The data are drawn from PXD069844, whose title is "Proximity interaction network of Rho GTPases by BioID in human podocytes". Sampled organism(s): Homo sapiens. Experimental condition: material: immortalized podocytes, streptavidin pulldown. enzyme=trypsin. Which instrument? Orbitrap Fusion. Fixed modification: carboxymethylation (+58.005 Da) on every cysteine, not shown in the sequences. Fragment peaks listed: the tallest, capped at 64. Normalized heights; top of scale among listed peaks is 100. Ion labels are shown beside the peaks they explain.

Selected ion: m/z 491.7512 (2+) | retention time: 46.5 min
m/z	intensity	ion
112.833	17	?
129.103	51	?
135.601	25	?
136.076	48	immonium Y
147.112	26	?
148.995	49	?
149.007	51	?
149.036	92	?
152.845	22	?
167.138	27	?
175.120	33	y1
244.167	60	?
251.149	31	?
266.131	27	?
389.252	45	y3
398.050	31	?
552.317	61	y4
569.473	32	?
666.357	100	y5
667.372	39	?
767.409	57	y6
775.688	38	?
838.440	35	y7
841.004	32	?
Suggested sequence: GSATNYITR
Posterior probability: 0.99
Elemental formula: C41H67N13O15
Monoisotopic mass: 981.4880 Da
Precursor error: -0.1 ppm
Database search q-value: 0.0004
Observed mass: 981.488 Da
Stretches of unproven order: G1-S2, I7-T8